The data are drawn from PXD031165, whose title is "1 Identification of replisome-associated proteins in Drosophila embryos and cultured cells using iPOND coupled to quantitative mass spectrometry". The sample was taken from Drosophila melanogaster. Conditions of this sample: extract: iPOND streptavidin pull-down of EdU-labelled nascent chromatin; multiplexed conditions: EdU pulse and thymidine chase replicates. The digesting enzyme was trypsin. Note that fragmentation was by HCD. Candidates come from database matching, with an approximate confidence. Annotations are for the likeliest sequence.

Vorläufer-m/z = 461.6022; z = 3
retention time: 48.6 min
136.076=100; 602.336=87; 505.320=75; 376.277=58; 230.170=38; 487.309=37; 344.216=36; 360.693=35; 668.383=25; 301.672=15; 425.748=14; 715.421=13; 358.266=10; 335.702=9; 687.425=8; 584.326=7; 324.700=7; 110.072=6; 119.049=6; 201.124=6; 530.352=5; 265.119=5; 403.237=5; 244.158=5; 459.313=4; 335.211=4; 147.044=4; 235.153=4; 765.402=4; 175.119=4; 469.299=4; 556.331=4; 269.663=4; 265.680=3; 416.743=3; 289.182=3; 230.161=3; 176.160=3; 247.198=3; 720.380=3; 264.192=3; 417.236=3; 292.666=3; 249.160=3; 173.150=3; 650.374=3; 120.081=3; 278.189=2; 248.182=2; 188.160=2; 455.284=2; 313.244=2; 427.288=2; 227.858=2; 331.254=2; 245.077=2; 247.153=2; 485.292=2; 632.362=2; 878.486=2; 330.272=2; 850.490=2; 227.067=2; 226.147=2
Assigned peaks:
y1 376.28
y2 505.32
y3 668.38
b2 487.31
b2++ 244.16
b3 602.34
b3++ 301.67
b4 715.42
b5 878.49
y1-H2O 358.27
y3-H2O 650.37
b2-H2O 469.30
b2-H2O++ 235.15
b3-H2O 584.33
b3-H2O++ 292.67
a1 330.27
a2 459.31
a4 687.43
a5 850.49
int ED-H2O 227.07
int ED 245.08
immonium Y 136.08
tag ion 230.17
Best hit: K[TMT6plex]EDLYEK[TMT6plex]
Match probability: 0.65
Next best: [TMT6plex]-KEDLYEK[TMT6plex] [0.05]; anything else [0.30]
Localization is not certain.